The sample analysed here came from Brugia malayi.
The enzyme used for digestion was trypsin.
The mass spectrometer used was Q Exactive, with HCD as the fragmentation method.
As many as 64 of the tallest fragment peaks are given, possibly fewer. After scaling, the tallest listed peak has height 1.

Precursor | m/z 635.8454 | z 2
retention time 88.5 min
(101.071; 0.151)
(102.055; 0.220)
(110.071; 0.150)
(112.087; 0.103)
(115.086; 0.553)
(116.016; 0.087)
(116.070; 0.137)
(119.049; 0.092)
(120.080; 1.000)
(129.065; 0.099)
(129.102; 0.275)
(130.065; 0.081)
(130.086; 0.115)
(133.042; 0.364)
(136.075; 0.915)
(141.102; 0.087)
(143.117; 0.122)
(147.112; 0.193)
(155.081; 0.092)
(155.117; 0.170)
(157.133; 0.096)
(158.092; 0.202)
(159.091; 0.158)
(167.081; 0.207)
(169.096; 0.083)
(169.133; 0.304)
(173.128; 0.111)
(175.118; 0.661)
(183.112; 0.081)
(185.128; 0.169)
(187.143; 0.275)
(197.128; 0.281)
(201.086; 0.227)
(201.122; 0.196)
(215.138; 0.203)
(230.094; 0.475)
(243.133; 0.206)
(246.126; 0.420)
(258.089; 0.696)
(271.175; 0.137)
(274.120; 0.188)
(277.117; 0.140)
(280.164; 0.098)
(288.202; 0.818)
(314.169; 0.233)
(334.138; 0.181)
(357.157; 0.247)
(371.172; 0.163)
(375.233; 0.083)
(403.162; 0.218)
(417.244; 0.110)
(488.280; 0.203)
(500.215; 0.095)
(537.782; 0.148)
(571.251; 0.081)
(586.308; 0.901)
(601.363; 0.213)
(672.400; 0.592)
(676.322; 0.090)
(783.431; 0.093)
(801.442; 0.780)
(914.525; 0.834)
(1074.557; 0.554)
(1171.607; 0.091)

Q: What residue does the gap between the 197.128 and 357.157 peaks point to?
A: Difference 160.029, in line with cysteine (C) with carbamidomethylation (residue mass 160.031).

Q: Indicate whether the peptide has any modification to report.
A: Yes. To report: carbamidomethylation on C3.

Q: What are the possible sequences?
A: VPC[+57.0215]LEALAELR
Posterior probability: 99%
Alternative assignments: none found

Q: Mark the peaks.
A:
- 586.308: y10^2+
- 914.525: y8
- 288.202: y2
- 801.442: y7
- 258.089: int. PC[+57.0215]
- 175.118: y1
- 672.400: y6
- 1074.557: y9
- 230.094: int. PC[+57.0215]-28
- 246.126: int. C[+57.0215]L-28
- 133.042: imm(C(cam))
- 169.133: a2
- 197.128: b2
- 357.157: b3
- 314.169: int. LEA
- 201.086: int. EA
- 102.055: imm(E)
- 403.162: int. C[+57.0215]LE
- 601.363: y5
- 243.133: int. LE
- 488.280: y4
- 215.138: int. LE-28
- 158.092: y1-17
- 274.120: int. C[+57.0215]L
- 185.128: int. AL
- 371.172: int. PC[+57.0215]L
- 537.782: y9^2+
- 271.175: y2-17
- 417.244: y3
- 112.087: imm(R-17)
- 157.133: int. AL-28
- 500.215: int. PC[+57.0215]LE
- 783.431: y7-18
- 1171.607: y10
- 571.251: int. PC[+57.0215]LEA

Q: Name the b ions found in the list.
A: b2 and b3.

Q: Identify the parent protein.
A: DZF family protein (Bm7203, A0A4E9FG77), residues 798 to 808; number of other genes with the same peptide: 1.

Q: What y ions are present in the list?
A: y1, y2, y3, y4, y5, y6, y7, y8, y9 and y10.